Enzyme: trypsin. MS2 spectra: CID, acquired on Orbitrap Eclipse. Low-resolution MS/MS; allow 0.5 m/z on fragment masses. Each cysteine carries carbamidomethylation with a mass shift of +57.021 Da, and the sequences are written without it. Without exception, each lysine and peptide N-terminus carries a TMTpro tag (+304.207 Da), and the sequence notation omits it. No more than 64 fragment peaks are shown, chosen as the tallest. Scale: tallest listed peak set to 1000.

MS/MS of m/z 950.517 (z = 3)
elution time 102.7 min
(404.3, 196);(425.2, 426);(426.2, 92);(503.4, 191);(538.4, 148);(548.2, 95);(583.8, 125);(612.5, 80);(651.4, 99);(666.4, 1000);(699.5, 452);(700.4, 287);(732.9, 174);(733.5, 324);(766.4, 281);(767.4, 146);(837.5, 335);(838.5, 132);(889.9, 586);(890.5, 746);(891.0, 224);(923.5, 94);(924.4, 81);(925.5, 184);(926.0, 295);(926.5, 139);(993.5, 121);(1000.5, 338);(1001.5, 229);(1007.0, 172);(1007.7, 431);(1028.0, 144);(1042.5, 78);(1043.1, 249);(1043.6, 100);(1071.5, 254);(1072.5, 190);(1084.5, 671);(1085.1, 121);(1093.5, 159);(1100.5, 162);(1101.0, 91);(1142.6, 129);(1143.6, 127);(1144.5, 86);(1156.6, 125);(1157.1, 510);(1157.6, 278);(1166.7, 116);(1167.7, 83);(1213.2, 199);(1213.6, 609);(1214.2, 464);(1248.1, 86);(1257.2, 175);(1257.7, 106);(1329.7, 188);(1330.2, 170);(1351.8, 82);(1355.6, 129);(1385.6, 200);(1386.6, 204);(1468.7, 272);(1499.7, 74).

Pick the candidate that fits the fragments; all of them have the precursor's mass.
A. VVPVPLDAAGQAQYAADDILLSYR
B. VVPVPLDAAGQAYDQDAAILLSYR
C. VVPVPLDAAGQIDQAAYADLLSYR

C. The b and y ion matches total 9 for A, 9 for B and 15 for C.

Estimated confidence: 0.99
Peak assignments: 404.3 -> b1 | 425.2 -> y3 | 426.2 -> y3 13C | 503.4 -> b2 | 538.4 -> y4 | 651.4 -> y5 | 699.5 -> b4 | 732.9 -> b12^2+ | 766.4 -> y6 | 767.4 -> y6 13C | 837.5 -> y7 | 838.5 -> y7 13C | 890.5 -> b15^2+ | 926.0 -> b16^2+ | 1000.5 -> y8 | 1001.5 -> y8 13C | 1007.0 -> b17^2+ | 1028.0 -> y19^2+ | 1043.1 -> b18^2+ | 1071.5 -> y9 | 1072.5 -> y9 13C | 1100.5 -> b19^2+ | 1142.6 -> y10 | 1157.1 -> b20^2+ | 1166.7 -> b9 | 1167.7 -> b9 13C | 1213.6 -> b21^2+ | 1351.8 -> b11 | 1385.6 -> y12 | 1386.6 -> y12 13C